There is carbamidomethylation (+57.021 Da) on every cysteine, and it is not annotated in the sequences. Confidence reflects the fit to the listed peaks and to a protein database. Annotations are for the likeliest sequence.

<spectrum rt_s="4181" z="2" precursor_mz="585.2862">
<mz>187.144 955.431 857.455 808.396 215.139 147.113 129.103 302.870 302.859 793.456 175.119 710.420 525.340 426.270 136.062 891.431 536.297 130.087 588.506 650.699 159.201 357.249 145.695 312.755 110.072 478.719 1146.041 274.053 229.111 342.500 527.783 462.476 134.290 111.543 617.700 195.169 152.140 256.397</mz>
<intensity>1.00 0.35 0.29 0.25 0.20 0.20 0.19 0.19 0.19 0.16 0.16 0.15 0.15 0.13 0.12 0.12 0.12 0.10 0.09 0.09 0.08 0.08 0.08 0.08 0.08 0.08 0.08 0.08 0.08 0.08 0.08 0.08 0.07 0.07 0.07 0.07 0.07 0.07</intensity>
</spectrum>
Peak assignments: 147.113 y1 +K | 357.249 y3 +PL | 808.396 y7 | 955.431 y8 +M[Oxidation] | 215.139 b2 +TL | 129.103 y1-H2O | 130.087 y1-NH3 | 426.270 y4-H3PO4 | 525.340 y5-H3PO4 | 710.420 y7-H3PO4 | 857.455 y8-H3PO4 | 891.431 y8-CH4SO | 187.144 a2 | 536.297 p-H3PO4^2+
Suggested sequence: TLM[Oxidation]NAVS[Phospho]PLK - firm, 99%
Modifications: oxidation on M3 and phosphorylation on S7 | Molecular formula: C47H85N12O18PS | Intensity explained: 59% | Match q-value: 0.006 | Residues whose order the peaks leave open: T1-L2, N4-S7, P8-L9

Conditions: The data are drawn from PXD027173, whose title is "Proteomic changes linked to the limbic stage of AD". The analysed material came from Homo sapiens. Sample details: material: brain tissue, entorhinal cortex; clinical group: Alzheimer's disease (Braak stage III-IV); extract: Fe(III)-IMAC phosphopeptide enrichment. The proteins had been digested by trypsin. Spectra from Q Exactive HF, fragmentation method HCD.